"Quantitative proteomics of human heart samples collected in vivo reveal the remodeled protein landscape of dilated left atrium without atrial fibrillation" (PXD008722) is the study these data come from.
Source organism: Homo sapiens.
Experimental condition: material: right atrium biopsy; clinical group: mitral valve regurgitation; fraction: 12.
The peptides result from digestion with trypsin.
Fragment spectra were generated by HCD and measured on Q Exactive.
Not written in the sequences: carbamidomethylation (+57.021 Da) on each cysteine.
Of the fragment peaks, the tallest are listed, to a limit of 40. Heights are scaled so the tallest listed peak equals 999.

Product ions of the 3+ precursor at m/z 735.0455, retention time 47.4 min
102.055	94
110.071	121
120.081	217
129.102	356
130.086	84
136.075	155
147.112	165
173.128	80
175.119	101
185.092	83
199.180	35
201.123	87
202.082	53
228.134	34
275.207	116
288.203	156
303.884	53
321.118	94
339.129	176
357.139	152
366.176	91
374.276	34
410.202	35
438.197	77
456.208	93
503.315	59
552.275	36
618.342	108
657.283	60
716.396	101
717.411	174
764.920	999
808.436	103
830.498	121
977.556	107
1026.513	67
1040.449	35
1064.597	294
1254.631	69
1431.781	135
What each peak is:
m/z 102.055: a1
m/z 120.081: immonium F
m/z 129.102: y1-H2O
m/z 130.086: y1-NH3
m/z 147.112: y1
m/z 173.128: internal-TV-CO
m/z 185.092: internal-SP
m/z 201.123: internal-TV
m/z 202.082: internal-NS
m/z 275.207: y2
m/z 357.139: b4-H2O
m/z 366.176: internal-PPGN
m/z 374.276: y3
m/z 456.208: b5-H2O
m/z 503.315: y4
m/z 552.275: internal-PPGNVS
m/z 618.342: y5
m/z 657.283: b7-H2O
m/z 716.396: y13++
m/z 717.411: y6
m/z 764.920: y14++
m/z 808.436: y15++
m/z 830.498: y7
m/z 977.556: y8
m/z 1064.597: y9
m/z 1431.781: y13
Likeliest peptide: EGSTVNSPPGNVSFIVDEVKK
Reliability: 0.99
Molecular formula: C96H155N25O34
Calculated monoisotopic mass: 2202.1168 Da
Source protein: Cardiomyopathy-associated protein 5 (CMYA5, Q8N3K9)
Measured neutral mass: 2202.115 Da